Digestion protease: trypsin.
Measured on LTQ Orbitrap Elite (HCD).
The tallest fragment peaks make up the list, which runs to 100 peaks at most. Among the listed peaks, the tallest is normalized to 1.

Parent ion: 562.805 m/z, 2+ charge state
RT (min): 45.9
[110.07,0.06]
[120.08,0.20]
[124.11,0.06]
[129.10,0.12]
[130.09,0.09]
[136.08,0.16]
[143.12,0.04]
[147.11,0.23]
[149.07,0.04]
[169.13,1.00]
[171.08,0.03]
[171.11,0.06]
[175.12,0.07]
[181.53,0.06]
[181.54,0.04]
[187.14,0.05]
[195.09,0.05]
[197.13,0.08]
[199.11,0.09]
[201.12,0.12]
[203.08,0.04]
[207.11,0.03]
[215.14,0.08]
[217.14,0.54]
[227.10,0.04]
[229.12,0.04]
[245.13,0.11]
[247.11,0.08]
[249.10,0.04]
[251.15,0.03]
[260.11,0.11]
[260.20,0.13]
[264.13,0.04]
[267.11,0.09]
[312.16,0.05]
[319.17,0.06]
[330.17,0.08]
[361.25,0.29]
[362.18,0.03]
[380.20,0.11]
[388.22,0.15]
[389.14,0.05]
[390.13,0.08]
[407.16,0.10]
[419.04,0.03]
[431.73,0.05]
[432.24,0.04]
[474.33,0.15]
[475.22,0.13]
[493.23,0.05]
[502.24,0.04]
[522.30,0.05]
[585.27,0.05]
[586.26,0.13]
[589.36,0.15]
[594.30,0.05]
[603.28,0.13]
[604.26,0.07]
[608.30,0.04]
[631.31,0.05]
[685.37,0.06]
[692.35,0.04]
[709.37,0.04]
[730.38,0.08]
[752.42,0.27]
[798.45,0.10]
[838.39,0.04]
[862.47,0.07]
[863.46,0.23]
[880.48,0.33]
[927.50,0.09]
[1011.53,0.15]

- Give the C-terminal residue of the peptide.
  Lysine, symbol K.

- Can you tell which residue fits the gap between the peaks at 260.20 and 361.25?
  The separation is 101.05, consistent with threonine (T) at residue mass 101.05.

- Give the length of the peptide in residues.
  Residue count: 9.

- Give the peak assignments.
  y_1+ +K (147.11); y_2+ +I (260.20); y_3+ +T (361.25); y_4+ +I (474.33); y_5+ +D (589.36); y_6+ +Y (752.42); y_7+ +Q (880.48); y_8+ +M (1011.53); b_2+ +LM (245.13); y_1-H2O+ (129.10); y_1-NH3+ (130.09); y_7-H2O+ (862.47); y_7-NH3+ (863.46); y_7-H2O++ (431.73); a_2+ (217.14); internal DIT-H2O (312.16); internal DIT (330.17); internal QYD (407.16); internal YDIT (493.23); imm(Y) (136.08)

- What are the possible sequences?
  1. LMQYDITIK	0.99
Likely co-fragmented peptide: EHIIDTFVVENPSGK [z=3] - b_2+ (267.11); b_3+ (380.20); y_4+ (388.22); b_5+ (608.30); y_6+ (631.31); y_7+ (730.38)